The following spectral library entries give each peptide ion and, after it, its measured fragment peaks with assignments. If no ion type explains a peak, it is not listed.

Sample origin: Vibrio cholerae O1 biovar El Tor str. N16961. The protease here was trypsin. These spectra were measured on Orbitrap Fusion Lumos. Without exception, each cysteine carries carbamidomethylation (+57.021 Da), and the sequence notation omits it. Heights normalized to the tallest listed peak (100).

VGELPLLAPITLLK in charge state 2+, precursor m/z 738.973
* 102.055 10 [imm. E]
* 129.103 8 [a2]
* 147.113 6 [y1]
* 157.097 23 [b2]
* 258.145 6 [a3]
* 286.140 70 [b3]
* 300.156 23 [int(GEL)]
* 324.229 13 [int(LPL)]
* 371.231 10 [a4]
* 395.266 9 [int(PLLA)]
* 399.228 12 [b4]
* 425.279 5 [int(PITL)]
* 474.330 5 [y4]
* 538.362 4 [int(PITLL)]
* 539.867 13 [y10++]
* 684.467 38 [y6]
* 755.504 26 [y7]
* 868.590 31 [y8]
* 981.675 12 [y9]
* 1078.725 100 [y10]
Conf.: confident